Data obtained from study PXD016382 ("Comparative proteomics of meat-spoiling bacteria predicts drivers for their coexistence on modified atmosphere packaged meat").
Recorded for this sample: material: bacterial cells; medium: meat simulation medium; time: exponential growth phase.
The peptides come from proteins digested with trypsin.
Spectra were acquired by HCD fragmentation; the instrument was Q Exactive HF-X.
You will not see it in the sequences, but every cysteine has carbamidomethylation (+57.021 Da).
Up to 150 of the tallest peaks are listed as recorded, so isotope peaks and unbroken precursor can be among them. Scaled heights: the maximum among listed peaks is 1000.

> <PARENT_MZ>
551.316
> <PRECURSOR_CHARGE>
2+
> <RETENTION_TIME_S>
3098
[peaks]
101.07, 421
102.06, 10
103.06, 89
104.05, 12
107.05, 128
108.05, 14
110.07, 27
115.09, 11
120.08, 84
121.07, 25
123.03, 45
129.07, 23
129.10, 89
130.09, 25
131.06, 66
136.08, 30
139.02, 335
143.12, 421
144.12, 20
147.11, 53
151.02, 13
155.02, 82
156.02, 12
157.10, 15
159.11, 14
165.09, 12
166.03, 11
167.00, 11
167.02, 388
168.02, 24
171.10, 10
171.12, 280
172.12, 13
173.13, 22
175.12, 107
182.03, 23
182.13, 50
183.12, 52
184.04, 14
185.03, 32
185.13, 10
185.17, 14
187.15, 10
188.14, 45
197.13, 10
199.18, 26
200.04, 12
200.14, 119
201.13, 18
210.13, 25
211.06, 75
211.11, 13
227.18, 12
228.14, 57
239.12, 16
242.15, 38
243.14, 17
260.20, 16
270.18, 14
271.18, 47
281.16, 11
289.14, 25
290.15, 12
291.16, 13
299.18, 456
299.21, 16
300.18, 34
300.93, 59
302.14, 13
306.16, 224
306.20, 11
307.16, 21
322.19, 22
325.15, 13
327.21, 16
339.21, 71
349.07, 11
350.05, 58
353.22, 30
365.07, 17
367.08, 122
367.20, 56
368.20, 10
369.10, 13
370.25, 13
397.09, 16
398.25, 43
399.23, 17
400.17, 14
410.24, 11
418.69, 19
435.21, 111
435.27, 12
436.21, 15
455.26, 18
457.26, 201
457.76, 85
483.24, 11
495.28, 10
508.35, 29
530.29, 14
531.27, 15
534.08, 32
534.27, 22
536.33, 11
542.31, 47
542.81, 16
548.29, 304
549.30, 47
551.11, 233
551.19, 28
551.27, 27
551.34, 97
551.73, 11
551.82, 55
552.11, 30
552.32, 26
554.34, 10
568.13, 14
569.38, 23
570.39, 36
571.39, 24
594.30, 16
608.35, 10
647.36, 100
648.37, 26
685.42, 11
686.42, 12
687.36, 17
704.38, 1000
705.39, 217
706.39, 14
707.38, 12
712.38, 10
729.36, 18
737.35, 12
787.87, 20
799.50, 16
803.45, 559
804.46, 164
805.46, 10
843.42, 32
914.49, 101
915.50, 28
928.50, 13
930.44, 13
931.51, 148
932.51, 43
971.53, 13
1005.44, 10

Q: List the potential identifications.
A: GLQVGVLEMR (confident, 99%)

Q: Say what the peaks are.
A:
175.12 y1
306.16 y2
435.21 y3
548.29 y4
647.36 y5
704.38 y6
803.45 y7
931.51 y8
171.12 b2
299.18 b3
398.25 b4
455.26 b5
554.34 b6
289.14 y2-NH3
531.27 y4-NH3
687.36 y6-NH3
914.49 y8-NH3
457.26 y8-H2O^2
281.16 b3-H2O
536.33 b6-H2O
143.12 a2
271.18 a3
370.25 a4
542.31 precursor-H2O^2
129.10 internal VG-CO
157.10 internal VG
200.14 internal QV-CO
228.14 internal QV
242.15 internal LQ
243.14 internal LE
270.18 internal GVL
399.23 internal GVLE
101.07 immonium Q
102.06 immonium E
104.05 immonium M
144.12 a2 iso1
172.12 b2 iso1
300.18 b3 iso1
307.16 y2 iso1
457.76 y8-H2O^2 iso1
542.81 precursor-H2O^2 iso1
549.30 y4 iso1
648.37 y5 iso1
705.39 y6 iso1
706.39 y6 iso2
804.46 y7 iso1
805.46 y7 iso2
915.50 y8-NH3 iso1
932.51 y8 iso1

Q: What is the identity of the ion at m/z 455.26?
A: Assignment for m/z 455.26: b5, i.e. the first 5 residues (GLQVG), charge 1+.